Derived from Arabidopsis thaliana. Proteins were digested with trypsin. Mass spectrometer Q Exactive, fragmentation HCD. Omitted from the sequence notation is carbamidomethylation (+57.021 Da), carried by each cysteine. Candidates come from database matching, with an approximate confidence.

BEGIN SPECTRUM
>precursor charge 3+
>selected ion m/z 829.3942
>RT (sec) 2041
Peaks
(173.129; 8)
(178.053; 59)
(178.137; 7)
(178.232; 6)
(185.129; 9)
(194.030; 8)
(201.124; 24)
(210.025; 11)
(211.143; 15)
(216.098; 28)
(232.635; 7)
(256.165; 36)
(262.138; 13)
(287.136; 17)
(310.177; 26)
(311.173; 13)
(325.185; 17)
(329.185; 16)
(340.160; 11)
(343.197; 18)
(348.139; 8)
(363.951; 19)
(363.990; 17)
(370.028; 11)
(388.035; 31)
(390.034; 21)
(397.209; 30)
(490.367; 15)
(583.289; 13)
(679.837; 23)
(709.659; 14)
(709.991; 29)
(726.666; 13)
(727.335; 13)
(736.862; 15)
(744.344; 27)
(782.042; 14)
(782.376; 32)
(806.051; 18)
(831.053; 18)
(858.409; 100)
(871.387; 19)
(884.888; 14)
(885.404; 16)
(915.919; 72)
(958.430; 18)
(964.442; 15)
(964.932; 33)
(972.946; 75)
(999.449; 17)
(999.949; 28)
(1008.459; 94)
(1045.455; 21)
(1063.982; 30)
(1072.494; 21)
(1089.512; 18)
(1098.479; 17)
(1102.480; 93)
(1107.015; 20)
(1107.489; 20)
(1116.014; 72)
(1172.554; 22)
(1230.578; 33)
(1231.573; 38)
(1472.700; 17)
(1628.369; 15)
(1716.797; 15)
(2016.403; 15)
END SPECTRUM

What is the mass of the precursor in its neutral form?
Using (m/z − 1.00728) × 3, the mass is 2485.161 Da.

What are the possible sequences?
1. AALSQANN[Deamidated]GWNKKGSSSGGSWSYK - 0.95

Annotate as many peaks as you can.
- y2 +YK, 310.177
- y3 +S, 397.209
- y4 +W, 583.289
- y6 +GS, 727.335
- y8 +SG, 871.387
- y9 +S, 958.430
- y10 +S, 1045.455
- y11 +G, 1102.480
- y12 +K, 1230.578
- y13++ +K, 679.837
- y14 +N, 1472.700
- y14++, 736.862
- y16++ +GW, 858.409
- y17++ +N[Deamidated], 915.919
- y18++ +N, 972.946
- y19++ +A, 1008.459
- y20++ +Q, 1072.494
- y21++ +S, 1116.014
- y21+++, 744.344
- y22++ +L, 1172.554
- y22+++, 782.042
- b3 +AAL, 256.165
- b4 +S, 343.197
- y18-NH3++, 964.442
- y19-H2O++, 999.449
- y19-NH3++, 999.949
- y20-NH3++, 1063.982
- y21-H2O++, 1107.015
- y21-NH3++, 1107.489
- b4-H2O, 325.185
- internal-LS-CO, 173.129
- internal-AL, 185.129
- internal-LS, 201.124
- internal-SQ, 216.098
- internal-SQA, 287.136
- internal-LSQ-H2O, 311.173
- internal-LSQ, 329.185
- y22+++ isotope, 782.376
- y12 isotope, 1231.573